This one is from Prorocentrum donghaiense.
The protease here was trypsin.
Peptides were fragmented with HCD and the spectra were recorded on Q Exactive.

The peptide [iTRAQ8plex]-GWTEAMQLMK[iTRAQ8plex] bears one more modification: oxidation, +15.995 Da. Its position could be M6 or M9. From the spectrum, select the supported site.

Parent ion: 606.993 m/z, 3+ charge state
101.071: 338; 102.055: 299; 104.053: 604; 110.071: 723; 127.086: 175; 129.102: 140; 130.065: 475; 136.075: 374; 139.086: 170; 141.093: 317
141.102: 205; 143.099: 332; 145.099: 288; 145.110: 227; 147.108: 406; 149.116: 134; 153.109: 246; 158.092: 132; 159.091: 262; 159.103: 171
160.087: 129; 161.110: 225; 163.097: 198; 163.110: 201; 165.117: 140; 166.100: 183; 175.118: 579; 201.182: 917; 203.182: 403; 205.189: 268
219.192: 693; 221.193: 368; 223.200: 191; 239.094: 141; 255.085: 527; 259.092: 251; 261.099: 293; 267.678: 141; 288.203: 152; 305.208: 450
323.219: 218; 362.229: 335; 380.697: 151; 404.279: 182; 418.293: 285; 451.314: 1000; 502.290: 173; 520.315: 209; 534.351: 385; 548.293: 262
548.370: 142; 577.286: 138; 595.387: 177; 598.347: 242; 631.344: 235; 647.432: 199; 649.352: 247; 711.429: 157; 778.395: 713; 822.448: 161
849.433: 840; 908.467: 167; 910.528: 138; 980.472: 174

Compatible with y2 at 598.347, y3 at 711.429 and b6 at 980.472: M9. Not compatible: M6. The site is M9: [iTRAQ8plex]-GWTEAMQLM[Oxidation]K[iTRAQ8plex].

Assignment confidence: 99%
Peaks accounted for: 101.071 imm(Q), 102.055 imm(E), 104.053 imm(M), 159.091 imm(W), 305.208 tag ion, 362.229 b1, 451.314 y1, 520.315 a2, 534.351 y2-CH4SO, 577.286 y7-NH3²⁺, 598.347 y2, 631.344 b3-H2O, 647.432 y3-CH4SO, 649.352 b3, 711.429 y3, 778.395 b4, 849.433 b5, 980.472 b6